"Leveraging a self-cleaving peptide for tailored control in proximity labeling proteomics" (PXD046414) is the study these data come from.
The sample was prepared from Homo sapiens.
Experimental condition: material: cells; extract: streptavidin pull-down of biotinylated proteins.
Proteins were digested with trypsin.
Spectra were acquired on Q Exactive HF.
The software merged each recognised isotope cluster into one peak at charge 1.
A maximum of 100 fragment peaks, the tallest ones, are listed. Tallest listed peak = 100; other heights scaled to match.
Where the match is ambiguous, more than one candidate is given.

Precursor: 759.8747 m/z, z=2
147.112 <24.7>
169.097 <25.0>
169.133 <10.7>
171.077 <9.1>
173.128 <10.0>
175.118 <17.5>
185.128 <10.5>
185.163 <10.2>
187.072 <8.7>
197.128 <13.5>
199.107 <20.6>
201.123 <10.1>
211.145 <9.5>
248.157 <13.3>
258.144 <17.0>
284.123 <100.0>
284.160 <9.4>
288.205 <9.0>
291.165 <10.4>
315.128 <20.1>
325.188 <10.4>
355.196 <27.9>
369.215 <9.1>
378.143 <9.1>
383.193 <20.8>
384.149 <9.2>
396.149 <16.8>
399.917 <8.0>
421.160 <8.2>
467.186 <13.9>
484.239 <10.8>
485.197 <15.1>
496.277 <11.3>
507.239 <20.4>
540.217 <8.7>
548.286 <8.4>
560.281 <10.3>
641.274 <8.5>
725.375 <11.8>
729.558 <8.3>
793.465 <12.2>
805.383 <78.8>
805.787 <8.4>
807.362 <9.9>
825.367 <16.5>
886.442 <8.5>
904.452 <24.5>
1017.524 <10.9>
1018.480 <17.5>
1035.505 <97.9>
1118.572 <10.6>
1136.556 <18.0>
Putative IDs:
  PADVTPLNGFSEGSK, 99%
PTMs: none
Explained intensity: 51%
Bonds covered: 8 of 14
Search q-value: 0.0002
Order not fixed by the main ion series: P1-A2, P6-L7, N8-F10, S11-E12, G13-S14
Matched peaks:
147.112  y(1)
169.097  b(2)
173.128  VT-CO internal
187.072  AD internal
199.107  TP internal
201.123  VT internal
211.145  PL internal
284.123  b(3)
291.165  y(3)
325.188  PLN internal
355.196  a(4)
383.193  b(4)
484.239  b(5)
507.239  y(5)
807.362  y(8)-H2O
825.367  y(8)
1018.480  y(10)-NH3
1035.505  y(10)
1136.556  y(11)